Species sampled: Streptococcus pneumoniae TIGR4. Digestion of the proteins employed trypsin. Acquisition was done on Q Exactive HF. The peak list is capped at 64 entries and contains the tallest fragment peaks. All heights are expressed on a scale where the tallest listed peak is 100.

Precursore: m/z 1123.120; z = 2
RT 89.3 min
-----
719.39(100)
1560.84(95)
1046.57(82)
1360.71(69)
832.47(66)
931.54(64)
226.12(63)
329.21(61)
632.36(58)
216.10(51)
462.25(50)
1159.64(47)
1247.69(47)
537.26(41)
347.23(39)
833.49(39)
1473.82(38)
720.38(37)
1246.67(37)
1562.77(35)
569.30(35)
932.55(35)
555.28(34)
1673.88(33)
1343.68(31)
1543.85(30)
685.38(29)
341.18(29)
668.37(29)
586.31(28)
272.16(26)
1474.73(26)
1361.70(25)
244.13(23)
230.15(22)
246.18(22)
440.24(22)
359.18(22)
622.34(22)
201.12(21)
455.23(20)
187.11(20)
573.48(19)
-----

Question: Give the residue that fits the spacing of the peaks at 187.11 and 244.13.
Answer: The gap comes to 57.02. The residue that fits is glycine (G), residue mass 57.02.

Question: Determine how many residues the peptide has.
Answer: It contains 22 residues.

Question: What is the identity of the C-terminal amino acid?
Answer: Lysine (K)

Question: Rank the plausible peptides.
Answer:
1) VSGITNLSLNSIDVLSGLDTVK (confidence 99%)

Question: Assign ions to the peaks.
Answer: 187.11 b(2) | 201.12 internal LS | 216.10 internal TN | 226.12 b(3)-H2O | 244.13 b(3) | 246.18 y(2) | 272.16 internal GIT | 329.21 y(3)-H2O | 347.23 y(3) | 440.24 b(5)-H2O | 462.25 y(4) | 555.28 b(6)-NH3 | 632.36 y(6) | 668.37 b(7)-NH3 | 685.38 b(7) | 719.39 y(7) | 832.47 y(8) | 931.54 y(9) | 1046.57 y(10) | 1159.64 y(11) | 1246.67 y(12) | 1343.68 y(13)-NH3 | 1360.71 y(13) | 1473.82 y(14) | 1560.84 y(15)

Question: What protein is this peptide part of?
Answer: Adenylosuccinate synthetase (purA, P65887), residues 320 to 341.

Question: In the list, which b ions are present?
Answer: b2, b3 and b7.

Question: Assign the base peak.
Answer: m/z 719.39 is due to y(7), that is, the last 7 residues (SGLDTVK), charge 1+.

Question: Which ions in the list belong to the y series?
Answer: y2, y3, y4, y6, y7, y8, y9, y10, y11, y12, y13, y14 and y15.